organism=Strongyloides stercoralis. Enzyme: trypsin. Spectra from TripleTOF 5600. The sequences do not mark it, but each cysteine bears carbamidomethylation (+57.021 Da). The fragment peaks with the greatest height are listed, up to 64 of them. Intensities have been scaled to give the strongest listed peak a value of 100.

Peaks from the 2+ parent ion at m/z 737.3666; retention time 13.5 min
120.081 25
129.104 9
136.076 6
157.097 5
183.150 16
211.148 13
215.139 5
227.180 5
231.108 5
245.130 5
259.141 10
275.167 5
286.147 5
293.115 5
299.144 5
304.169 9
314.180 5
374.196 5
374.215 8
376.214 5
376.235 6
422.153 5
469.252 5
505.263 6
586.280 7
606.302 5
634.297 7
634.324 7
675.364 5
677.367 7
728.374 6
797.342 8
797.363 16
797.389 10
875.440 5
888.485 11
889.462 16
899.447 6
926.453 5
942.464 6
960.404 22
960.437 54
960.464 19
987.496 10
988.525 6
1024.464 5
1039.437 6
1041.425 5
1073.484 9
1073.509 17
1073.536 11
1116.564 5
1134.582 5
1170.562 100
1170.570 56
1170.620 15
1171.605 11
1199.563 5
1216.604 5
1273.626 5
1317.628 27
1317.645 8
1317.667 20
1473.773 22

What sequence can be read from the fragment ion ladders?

Charge 2+ and m/z 737.3666 put the neutral mass of the precursor at 1472.719 Da.

The y series is read from the C-terminus and starts from water plus a proton (19.018):
y2 275.167: +256.149 = a gap that could be K + Q
y3 376.214: +101.047 = T
y4 505.263: +129.049 = E
y5 634.297: +129.034 = E
y6 797.363: +163.066 = Y
y7 960.437: +163.074 = Y
y8 1073.509: +113.072 = L/I
y9 1170.570: +97.061 = P
y10 1317.645: +147.075 = F
From the final y ion to the whole peptide (MH+): 156.08 = a gap that could be G + V

b series, N-terminal end first, starting from the mass of a proton (1.007):
b? 157.097: +156.090 = a gap that could be R, or G + V
b? 304.169: +147.072 = F
b? 677.367: +373.198 = unidentified residues
b? 1199.563: +522.196 = unidentified residues
Going from the last b ion to the whole peptide (MH+ minus water): 256.15 = a gap that could be K + Q

Result: [156.090 Da]FPLYYEET[256.149 Da], incomplete where a mass is shown. Any L could be I.

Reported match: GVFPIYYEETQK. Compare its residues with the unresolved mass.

The gap of 156.090 is GV, calculated 156.090.
The gap of 256.149 is QK, calculated 256.154.
Calculated mass 1472.719 Da; observed 1472.719 Da.

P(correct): 99%
Assigned peaks:
y2 275.167
y3 376.214
y4 505.263
y5 634.297
y6 797.363
y7 960.437
y8 1073.509
y9 1170.570
y10 1317.645
b2 157.097
b3 304.169
b6 677.367
b10 1199.563
a2 129.104
precursor-H2O++ 728.374
int(YEE) 422.153
immonium F 120.081
immonium Y 136.076